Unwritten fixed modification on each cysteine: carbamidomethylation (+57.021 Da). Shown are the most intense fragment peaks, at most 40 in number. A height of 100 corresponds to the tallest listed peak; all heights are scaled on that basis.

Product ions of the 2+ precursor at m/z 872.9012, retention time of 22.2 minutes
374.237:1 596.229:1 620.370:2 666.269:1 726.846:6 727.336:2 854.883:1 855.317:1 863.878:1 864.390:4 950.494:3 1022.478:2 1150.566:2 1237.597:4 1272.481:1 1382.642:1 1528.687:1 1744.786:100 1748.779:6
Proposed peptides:
1) YEAGSSAENSEFVLNK 0.99
Error: -4.2 ppm | Share of listed intensity explained: 88% | Backbone bonds with an ion: 8 of 15 | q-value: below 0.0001 | Protein's organism: Periconia digitata | Neutral mass: 1743.788 Da | Residues whose order the peaks leave open: Y1-E2, A3-S5, N9-E11, L14-K16
Labelled peaks:
374.237 1 y3
596.229 1 ?
620.370 2 y5
666.269 1 b7
726.846 6 y14²⁺
727.336 2 ?
854.883 1 ?
855.317 1 ?
863.878 1 ?
864.390 4 prec-NH3²⁺
950.494 3 y8
1022.478 2 ?
1150.566 2 y10
1237.597 4 y11
1272.481 1 b12
1382.642 1 ?
1528.687 1 ?
1744.786 100 prec
1748.779 6 ?

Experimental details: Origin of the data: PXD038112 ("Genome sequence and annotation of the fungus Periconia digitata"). This one is from Periconia digitata. Recorded for this sample: strain: Y3 (CNCM I-4278); material: mycelium. enzyme=trypsin. The data come from timsTOF Pro.